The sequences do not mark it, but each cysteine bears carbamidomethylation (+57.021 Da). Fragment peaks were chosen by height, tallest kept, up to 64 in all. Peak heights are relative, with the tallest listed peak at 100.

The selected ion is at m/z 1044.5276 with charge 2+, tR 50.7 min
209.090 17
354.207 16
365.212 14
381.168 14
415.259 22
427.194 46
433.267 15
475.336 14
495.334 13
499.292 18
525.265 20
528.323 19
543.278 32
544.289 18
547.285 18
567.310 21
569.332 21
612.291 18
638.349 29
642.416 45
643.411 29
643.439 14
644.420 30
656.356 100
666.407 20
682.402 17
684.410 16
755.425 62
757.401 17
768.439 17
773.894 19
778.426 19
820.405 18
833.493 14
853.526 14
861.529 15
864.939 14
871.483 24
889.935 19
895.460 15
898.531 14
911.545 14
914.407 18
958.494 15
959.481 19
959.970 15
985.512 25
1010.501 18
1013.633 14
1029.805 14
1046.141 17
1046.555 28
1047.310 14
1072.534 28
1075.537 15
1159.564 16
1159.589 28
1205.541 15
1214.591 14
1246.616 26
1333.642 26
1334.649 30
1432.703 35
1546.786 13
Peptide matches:
- AVEGSVLVSSSSDHSLTVWK (prob. 90%)
Monoisotopic mass: 2087.0535 Da
Mass error: -6.2 ppm
Share of listed intensity explained: 32%
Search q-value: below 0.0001
From protein: WD repeat-containing protein 81 (WDR81, Q562E7)
Organism: Homo sapiens
Peaks accounted for: y8 (985.512) | y9 (1072.534) | y10 (1159.564) | y11 (1246.616) | y12 (1333.642) | y13 (1432.703) | y18++ (959.481) | b6 (543.278) | b7 (656.356) | b8 (755.425) | b6-H2O (525.265) | b7-H2O (638.349) | y12 M+1 (1334.649)

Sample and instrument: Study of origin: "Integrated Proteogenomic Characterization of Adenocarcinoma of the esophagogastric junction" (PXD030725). The sample was prepared from Homo sapiens. Conditions of this sample: material: esophagogastric junction tissue. The protein sample was treated with trypsin for digestion. Instrument: autoflex.